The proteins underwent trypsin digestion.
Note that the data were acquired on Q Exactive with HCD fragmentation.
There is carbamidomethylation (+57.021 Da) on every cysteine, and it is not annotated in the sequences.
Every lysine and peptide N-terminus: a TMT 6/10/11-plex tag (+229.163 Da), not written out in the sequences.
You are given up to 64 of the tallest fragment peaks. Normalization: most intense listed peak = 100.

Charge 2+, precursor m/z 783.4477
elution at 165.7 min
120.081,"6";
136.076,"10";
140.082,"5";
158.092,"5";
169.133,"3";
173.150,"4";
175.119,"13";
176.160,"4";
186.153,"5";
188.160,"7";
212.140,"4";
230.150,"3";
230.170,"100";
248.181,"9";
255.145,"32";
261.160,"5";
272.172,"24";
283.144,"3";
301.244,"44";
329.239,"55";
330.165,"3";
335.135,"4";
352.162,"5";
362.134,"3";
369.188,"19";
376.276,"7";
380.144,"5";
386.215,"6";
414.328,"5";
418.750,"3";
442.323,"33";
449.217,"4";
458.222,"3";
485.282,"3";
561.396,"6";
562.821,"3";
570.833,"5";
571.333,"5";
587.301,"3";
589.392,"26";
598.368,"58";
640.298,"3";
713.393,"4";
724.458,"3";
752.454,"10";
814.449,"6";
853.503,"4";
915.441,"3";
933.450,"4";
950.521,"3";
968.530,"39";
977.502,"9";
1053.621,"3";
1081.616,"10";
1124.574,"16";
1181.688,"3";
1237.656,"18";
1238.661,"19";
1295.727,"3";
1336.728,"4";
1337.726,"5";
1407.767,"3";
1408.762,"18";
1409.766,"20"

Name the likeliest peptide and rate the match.
VLFYTDLVNPR
Confidence: secure

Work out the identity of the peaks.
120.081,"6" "immonium F";
136.076,"10" "immonium Y";
140.082,"5" "unknown";
158.092,"5" "y1-NH3";
169.133,"3" "unknown";
173.150,"4" "unknown";
175.119,"13" "y1";
176.160,"4" "unknown";
186.153,"5" "unknown";
188.160,"7" "unknown";
212.140,"4" "unknown";
230.150,"3" "unknown";
230.170,"100" "cleaved tag";
248.181,"9" "unknown";
255.145,"32" "y2-NH3";
261.160,"5" "internal LF";
272.172,"24" "y2";
283.144,"3" "unknown";
301.244,"44" "a1";
329.239,"55" "b1";
330.165,"3" "internal TDL";
335.135,"4" "unknown";
352.162,"5" "unknown";
362.134,"3" "internal YTD-H2O";
369.188,"19" "y3-NH3";
376.276,"7" "unknown";
380.144,"5" "internal YTD";
386.215,"6" "y3";
414.328,"5" "a2";
418.750,"3" "unknown";
442.323,"33" "b2";
449.217,"4" "unknown";
458.222,"3" "unknown";
485.282,"3" "y4";
561.396,"6" "a3";
562.821,"3" "unknown";
570.833,"5" "unknown";
571.333,"5" "unknown";
587.301,"3" "unknown";
589.392,"26" "b3";
598.368,"58" "y5";
640.298,"3" "unknown";
713.393,"4" "y6";
724.458,"3" "a4";
752.454,"10" "b4";
814.449,"6" "y7";
853.503,"4" "b5";
915.441,"3" "unknown";
933.450,"4" "unknown";
950.521,"3" "b6-H2O";
968.530,"39" "b6";
977.502,"9" "y8";
1053.621,"3" "a7";
1081.616,"10" "b7";
1124.574,"16" "y9";
1181.688,"3" "unknown";
1237.656,"18" "y10";
1238.661,"19" "y10 M+1";
1295.727,"3" "unknown";
1336.728,"4" "unknown";
1337.726,"5" "unknown";
1407.767,"3" "unknown";
1408.762,"18" "unknown";
1409.766,"20" "unknown"

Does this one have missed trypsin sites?
None.

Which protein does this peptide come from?
Nidogen-2 (NID2, Q14112), residues 1222 to 1232.

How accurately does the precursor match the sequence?
The deviation from the calculated m/z of 783.4481 is -0.5 ppm.